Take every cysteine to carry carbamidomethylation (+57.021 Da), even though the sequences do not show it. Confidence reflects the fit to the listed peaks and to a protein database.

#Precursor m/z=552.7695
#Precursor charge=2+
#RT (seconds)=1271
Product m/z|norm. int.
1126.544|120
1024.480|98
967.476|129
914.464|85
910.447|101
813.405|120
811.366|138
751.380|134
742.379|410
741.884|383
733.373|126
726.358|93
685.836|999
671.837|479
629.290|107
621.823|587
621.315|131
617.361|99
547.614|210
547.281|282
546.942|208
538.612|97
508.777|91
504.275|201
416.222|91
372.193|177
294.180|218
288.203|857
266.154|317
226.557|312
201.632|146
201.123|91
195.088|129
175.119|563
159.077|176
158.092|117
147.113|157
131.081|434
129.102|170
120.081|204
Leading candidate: HGATSVEEFK (confidence 90%)
PTMs: none; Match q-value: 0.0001; Protein match: Glutamate--tRNA ligase (gltX, H9UAR2); Location: 260-269; Taxon: Fervidobacterium pennivorans; Observed mass: 1103.524 Da; Order not shown by the fragments: A3-E8
Assignments: 147.113 y1 | 294.180 y2 | 910.447 y8 | 967.476 y9 | 195.088 b2 | 811.366 b8 | 129.102 y1-H2O | 120.081 imm(F)
Likely co-fragmented peptide: EVDREIATPDEARR, charge 3, m/z 552.95; its peaks: 175.119 y1 | 629.290 b5 | 742.379 b6 | 914.464 b8 | 1126.544 b10

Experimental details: The sample originates from Fervidobacterium pennivorans DSM 9078. Sample conditions: strain: DSM 9078; genome: CP003260. Digestion was done with trypsin. Run on Orbitrap Exploris 480.